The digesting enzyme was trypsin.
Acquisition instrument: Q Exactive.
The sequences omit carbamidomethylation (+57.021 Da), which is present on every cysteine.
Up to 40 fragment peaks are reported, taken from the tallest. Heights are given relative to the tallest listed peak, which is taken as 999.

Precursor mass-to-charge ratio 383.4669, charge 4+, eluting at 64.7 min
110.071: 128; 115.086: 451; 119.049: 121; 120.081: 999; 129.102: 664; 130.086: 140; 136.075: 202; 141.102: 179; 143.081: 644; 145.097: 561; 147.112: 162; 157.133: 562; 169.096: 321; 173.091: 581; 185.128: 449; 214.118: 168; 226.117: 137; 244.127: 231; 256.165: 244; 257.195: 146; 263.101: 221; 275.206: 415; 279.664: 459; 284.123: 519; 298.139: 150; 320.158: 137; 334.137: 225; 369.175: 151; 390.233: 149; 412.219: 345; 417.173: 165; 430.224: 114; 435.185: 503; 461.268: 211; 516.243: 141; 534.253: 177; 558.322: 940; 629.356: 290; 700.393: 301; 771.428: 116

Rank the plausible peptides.
TAFDVILAAAPADKK
ID confidence: 99%
Other candidates: none found

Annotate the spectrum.
120.081 imm. F, 558.322 y5, 129.102 y1-18, 143.081 int. AA, 173.091 b2, 157.133 int. LA-28, 145.097 a2, 284.123 int. PAD, 435.185 b4, 279.664 y5^2+, 115.086 int. AA-28, 185.128 int. LA, 275.206 y2, 412.219 int. PADK, 169.096 int. AP, 700.393 y7, 629.356 y6, 256.165 int. LAA, 244.127 int. DK, 334.137 int. AFD, 263.101 int. FD, 461.268 y4, 141.102 int. AP-28, 534.253 b5, 214.118 int. AAA, 417.173 b4-18, 147.112 y1, 390.233 y3, 257.195 y2-18, 516.243 b5-18, 130.086 y1-17, 320.158 b3, 771.428 y8